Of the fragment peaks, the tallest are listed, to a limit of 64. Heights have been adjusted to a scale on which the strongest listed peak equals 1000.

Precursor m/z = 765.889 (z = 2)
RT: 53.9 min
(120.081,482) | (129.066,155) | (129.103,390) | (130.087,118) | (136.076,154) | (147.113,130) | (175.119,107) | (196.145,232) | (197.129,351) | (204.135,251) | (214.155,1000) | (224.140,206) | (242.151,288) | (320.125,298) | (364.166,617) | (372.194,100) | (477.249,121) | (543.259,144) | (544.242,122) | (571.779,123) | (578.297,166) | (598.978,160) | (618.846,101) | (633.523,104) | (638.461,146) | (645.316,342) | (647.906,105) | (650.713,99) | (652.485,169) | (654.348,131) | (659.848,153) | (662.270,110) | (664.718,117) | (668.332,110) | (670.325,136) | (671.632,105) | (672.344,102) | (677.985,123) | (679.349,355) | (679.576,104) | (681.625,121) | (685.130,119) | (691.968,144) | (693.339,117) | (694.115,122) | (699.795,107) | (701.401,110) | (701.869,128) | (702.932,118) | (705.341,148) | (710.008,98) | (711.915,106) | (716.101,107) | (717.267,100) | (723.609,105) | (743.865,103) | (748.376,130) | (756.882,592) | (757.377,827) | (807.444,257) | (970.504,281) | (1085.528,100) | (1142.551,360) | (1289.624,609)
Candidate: QIFGDYKTTIC[+57.0215]GK (prob. 99%)
Modified residues: carbamidomethylation on C11
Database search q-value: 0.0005
Neutral mass: 1529.763 Da
Order not fixed by the main ion series: Q1-I2
What each peak is:
| m/z | ion |
|---|---|
| 120.081 | imm. F |
| 129.103 | y1-H2O+ |
| 130.087 | y1-NH3+ |
| 136.076 | imm. Y |
| 147.113 | y1+ |
| 204.135 | y2+ |
| 214.155 | a2+ |
| 224.140 | b2-H2O+ |
| 242.151 | b2+ |
| 320.125 | int FGD |
| 364.166 | y3+ |
| 372.194 | b3-NH3+ |
| 477.249 | y4+ |
| 544.242 | b5-NH3+ |
| 571.779 | y10++ |
| 578.297 | y5+ |
| 645.316 | y11++ |
| 679.349 | y6+ |
| 693.339 | y12-NH3++ |
| 756.882 | parent-H2O++ |
| 757.377 | parent-NH3++ |
| 807.444 | y7+ |
| 970.504 | y8+ |
| 1085.528 | y9+ |
| 1142.551 | y10+ |
| 1289.624 | y11+ |

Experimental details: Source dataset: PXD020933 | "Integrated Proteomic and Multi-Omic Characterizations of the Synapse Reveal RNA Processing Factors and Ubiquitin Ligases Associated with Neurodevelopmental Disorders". Organisms in this study: Homo sapiens and Mus musculus. The sample: material: cortex; genotype: wild type; treatment: immunoprecipitation with anti-CUL3; time: adult; extract: immunoprecipitate. The peptides result from digestion with trypsin. Precursors were fragmented using HCD; instrument: Q Exactive.